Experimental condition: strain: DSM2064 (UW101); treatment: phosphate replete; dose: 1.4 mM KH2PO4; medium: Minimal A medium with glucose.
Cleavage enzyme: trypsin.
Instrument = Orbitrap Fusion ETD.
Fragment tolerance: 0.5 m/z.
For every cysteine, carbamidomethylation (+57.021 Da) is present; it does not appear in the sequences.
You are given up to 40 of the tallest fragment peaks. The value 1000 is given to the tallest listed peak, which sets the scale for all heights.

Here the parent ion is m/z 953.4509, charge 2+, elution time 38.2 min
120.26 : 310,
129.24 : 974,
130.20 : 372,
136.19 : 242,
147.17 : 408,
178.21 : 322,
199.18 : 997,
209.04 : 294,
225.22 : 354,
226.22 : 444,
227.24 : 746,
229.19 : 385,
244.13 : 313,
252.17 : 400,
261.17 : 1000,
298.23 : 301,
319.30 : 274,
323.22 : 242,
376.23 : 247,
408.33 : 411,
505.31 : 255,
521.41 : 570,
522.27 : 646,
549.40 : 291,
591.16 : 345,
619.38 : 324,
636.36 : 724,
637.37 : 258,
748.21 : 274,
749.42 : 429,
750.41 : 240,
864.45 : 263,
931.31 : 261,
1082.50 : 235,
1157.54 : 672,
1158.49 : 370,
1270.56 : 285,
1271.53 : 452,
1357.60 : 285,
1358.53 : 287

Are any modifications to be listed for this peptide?
No reportable modification.

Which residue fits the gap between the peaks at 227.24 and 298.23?
The match is alanine (A): gap 70.99, residue mass 71.04.

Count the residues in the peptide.
A total of 17 residues.

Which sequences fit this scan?
IIANHSGMSMDINNFNK, probability 0.99

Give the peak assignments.
ion	m/z
y1	147.17
y2	261.17
y3	408.33
y4	522.27
y6	749.42
y7	864.45
y9	1082.50
y11	1270.56
y12	1357.60
y13^2	748.21
b2	227.24
b3	298.23
b5	549.40
b11	1157.54
y2-NH3	244.13
y4-NH3	505.31
b2-H2O	209.04
b6-NH3	619.38
a2	199.18
y5 or b6	636.36
imm(F)	120.26
y6+i	750.41
b11+i	1158.49
y12+i	1358.53